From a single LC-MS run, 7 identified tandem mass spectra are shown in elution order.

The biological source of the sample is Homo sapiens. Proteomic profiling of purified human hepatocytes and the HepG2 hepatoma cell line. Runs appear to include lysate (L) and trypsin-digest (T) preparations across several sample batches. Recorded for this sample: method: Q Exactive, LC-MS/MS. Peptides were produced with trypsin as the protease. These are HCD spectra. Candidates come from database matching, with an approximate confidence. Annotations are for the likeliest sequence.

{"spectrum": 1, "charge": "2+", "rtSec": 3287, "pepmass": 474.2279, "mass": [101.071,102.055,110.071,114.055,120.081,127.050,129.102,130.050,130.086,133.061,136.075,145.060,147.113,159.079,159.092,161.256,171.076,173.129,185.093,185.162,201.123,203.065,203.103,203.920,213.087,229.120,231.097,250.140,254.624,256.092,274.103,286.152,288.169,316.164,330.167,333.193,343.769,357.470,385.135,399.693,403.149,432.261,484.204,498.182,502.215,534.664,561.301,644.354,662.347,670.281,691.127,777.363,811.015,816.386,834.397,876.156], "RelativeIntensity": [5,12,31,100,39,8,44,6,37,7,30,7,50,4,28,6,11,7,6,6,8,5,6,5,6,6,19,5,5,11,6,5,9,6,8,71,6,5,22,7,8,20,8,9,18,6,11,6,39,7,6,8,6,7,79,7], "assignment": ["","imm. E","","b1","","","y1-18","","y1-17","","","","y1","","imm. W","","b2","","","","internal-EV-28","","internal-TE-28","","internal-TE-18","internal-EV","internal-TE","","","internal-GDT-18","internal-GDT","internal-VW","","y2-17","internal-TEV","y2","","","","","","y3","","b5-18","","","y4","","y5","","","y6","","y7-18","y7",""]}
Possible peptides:
- (ac)-AGDTEVWK, probability 99%
Precursor mass error: +1.7 ppm | Explained intensity: 67% | Neutral mass: 946.441 Da

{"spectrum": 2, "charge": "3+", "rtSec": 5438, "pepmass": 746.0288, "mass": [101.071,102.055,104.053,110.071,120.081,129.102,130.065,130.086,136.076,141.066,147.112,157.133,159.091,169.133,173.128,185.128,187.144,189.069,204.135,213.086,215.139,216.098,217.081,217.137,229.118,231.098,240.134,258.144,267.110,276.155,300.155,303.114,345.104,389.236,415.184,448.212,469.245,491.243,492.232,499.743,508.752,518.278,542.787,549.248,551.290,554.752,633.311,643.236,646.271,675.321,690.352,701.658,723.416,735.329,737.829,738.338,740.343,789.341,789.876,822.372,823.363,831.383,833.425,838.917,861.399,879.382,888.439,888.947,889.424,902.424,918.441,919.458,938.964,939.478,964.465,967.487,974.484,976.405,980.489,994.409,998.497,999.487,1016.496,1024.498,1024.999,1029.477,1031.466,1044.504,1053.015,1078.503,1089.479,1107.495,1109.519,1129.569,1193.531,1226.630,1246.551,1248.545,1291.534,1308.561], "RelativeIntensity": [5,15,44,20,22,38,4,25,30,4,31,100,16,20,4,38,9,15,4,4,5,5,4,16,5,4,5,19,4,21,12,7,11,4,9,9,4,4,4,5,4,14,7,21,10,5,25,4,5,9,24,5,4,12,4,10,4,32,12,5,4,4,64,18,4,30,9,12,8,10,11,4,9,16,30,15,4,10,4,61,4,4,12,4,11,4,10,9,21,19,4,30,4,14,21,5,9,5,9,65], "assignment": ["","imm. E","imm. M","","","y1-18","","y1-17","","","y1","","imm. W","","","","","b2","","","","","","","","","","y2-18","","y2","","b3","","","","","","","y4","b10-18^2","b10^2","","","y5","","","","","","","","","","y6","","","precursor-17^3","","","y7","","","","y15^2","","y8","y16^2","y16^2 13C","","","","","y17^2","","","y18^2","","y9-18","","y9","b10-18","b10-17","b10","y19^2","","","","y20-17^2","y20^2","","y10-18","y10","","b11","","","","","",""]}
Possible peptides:
- MGNGTVVRNSLLN(deam)GSWGSEEK, probability 99%
Precursor mass error: +2.5 ppm | Explained intensity: 39% | Neutral mass: 2235.065 Da

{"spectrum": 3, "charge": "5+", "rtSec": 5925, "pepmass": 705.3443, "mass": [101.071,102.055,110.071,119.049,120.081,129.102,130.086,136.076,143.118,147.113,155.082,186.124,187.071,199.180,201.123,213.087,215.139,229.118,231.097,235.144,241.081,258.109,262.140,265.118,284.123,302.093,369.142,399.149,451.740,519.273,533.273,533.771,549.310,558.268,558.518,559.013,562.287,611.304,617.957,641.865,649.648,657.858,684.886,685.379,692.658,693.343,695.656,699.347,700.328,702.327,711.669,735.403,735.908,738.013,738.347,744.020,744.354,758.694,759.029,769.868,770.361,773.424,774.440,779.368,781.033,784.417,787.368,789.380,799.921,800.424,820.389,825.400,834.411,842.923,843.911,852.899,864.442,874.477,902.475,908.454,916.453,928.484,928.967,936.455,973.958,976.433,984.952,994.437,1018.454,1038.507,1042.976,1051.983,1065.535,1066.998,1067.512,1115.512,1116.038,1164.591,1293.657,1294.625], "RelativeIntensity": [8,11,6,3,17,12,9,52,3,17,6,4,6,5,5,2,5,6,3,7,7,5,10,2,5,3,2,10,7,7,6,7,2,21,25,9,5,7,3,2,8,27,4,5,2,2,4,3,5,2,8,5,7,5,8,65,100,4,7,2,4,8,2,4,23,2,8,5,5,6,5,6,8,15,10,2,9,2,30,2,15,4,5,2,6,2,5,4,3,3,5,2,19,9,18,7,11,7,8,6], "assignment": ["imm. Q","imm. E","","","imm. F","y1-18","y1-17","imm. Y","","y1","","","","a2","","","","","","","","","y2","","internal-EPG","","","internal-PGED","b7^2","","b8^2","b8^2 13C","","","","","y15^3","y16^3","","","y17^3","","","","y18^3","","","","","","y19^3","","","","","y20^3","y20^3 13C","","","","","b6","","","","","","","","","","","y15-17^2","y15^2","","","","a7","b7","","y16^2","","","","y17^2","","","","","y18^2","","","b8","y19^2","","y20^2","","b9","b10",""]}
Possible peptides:
- LIRDFQEYVEPGEDFPASPQRRNTASQEDK, probability 90%
Precursor mass error: +1.1 ppm | Explained intensity: 56% | Neutral mass: 3521.685 Da

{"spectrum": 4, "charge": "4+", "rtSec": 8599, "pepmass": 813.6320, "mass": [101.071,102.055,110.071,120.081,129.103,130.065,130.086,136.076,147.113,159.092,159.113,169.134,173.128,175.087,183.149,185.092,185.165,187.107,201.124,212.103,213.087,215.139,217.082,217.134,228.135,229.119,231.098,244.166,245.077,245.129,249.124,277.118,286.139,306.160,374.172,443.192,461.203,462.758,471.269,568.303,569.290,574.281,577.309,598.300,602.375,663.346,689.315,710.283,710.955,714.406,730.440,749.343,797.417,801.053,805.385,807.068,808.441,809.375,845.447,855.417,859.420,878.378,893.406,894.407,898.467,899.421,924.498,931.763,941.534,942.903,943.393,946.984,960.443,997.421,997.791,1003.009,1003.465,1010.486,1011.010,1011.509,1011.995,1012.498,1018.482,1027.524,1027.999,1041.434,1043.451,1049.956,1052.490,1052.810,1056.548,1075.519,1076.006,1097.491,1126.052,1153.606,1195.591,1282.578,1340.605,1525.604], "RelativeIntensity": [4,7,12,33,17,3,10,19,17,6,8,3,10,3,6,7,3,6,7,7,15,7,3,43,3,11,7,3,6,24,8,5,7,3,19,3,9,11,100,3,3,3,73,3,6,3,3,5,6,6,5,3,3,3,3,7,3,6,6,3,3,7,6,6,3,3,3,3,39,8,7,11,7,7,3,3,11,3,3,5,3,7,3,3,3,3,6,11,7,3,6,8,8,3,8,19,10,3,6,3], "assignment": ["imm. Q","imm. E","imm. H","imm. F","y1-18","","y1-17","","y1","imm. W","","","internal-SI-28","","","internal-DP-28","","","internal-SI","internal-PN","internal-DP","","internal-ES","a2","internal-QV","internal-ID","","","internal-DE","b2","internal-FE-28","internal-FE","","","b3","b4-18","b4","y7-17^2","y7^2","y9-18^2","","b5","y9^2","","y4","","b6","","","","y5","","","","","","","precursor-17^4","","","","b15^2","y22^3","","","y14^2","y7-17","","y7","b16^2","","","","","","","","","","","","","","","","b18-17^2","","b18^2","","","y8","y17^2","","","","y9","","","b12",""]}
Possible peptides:
- PFESIDEGQVTHNWDEVDPDPNQLRWK, probability 99%
Precursor mass error: +1.0 ppm | Explained intensity: 68% | Neutral mass: 3250.499 Da

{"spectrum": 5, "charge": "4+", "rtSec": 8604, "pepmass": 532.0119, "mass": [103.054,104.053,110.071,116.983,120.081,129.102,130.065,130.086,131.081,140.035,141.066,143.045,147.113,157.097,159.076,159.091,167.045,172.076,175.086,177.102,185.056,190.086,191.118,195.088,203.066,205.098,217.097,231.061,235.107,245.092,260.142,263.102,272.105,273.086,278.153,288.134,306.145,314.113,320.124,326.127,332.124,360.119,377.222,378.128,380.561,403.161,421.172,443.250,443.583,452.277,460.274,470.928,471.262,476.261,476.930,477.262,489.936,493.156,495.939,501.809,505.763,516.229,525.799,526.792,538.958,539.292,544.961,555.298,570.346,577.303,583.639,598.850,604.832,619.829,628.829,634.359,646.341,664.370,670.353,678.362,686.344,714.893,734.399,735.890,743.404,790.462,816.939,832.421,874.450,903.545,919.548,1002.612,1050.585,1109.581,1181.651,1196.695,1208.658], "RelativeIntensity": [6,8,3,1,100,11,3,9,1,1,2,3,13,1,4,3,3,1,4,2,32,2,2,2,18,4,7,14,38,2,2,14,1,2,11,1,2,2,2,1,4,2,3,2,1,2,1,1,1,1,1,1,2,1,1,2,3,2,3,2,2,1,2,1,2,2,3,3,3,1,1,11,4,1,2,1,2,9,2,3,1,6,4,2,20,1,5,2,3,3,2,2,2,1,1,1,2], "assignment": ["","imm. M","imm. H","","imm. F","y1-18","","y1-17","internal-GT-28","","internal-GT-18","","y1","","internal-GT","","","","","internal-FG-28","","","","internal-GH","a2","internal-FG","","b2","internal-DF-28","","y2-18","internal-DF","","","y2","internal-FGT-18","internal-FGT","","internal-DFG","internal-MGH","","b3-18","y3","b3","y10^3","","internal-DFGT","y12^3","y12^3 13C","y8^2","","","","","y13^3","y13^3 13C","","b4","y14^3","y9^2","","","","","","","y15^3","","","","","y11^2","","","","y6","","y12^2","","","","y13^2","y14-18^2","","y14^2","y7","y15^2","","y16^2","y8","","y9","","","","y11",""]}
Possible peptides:
- DDFDFGTMGHVIRGTVVMK, probability 99%
Precursor mass error: +2.5 ppm | Explained intensity: 72% | Neutral mass: 2124.018 Da

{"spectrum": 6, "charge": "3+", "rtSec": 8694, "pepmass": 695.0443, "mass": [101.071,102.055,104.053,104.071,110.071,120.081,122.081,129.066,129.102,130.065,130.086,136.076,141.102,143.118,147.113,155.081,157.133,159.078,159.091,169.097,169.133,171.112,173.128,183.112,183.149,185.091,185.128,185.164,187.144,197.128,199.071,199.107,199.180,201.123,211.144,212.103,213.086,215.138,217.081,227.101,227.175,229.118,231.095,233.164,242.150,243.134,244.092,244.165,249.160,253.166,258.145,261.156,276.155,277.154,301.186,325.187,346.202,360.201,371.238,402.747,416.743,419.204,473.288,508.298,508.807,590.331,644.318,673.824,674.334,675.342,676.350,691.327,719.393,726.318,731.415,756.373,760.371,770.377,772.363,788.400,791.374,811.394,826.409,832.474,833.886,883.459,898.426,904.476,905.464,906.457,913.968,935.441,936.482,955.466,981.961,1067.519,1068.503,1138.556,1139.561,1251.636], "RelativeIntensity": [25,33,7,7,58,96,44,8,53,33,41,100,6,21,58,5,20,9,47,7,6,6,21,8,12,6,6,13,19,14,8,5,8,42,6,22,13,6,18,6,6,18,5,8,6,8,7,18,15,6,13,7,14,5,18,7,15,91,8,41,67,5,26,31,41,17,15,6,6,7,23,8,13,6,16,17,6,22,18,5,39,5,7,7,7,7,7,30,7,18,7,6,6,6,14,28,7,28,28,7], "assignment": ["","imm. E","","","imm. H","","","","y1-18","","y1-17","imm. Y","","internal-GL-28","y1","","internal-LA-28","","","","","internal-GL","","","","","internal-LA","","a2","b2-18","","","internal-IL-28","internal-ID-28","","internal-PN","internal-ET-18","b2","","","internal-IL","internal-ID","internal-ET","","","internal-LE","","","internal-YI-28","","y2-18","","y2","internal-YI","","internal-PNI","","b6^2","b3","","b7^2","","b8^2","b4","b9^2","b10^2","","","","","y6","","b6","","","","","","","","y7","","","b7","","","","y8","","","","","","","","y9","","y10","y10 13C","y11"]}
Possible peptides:
- TLRHPNILAYIDGLETEK, probability 99%
Precursor mass error: +0.1 ppm | Explained intensity: 59% | Neutral mass: 2082.111 Da

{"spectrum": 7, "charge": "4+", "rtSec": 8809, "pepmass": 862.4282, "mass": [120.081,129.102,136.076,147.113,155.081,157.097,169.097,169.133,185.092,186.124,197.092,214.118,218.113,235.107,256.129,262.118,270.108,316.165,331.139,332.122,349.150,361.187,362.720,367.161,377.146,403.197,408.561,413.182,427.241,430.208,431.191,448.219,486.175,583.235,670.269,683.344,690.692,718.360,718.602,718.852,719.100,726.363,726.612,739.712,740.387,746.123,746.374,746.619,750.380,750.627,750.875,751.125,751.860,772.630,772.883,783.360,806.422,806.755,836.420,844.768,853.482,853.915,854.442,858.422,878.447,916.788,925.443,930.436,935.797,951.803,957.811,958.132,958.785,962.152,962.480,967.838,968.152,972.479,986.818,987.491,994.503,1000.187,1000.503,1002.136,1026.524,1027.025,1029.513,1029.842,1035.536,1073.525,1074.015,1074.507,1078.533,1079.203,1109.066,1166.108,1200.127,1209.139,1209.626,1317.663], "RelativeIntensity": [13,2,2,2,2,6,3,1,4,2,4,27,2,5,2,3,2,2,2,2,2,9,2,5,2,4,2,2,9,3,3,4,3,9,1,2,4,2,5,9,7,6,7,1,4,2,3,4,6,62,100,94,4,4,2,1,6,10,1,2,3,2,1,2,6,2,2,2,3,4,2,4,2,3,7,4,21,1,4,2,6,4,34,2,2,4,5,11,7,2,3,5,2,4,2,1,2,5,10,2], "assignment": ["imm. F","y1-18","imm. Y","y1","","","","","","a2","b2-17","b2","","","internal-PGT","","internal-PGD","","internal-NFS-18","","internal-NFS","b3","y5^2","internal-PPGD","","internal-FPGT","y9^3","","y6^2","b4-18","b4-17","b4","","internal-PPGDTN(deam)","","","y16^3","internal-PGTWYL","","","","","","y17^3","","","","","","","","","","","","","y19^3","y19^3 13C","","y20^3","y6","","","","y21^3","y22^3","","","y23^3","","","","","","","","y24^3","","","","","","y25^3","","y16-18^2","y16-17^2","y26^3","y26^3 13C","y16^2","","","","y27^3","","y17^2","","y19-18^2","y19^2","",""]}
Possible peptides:
- VNFSPPGDTN(deam)SLFPGTWYLERVDEQHRRK, probability 90%
- VNFSPPGDTNSLFPGTWYLERVDEQHRRK selected as M+1, probability 5%
Precursor mass error: +1.0 ppm | Explained intensity: 35% | Neutral mass: 3445.684 Da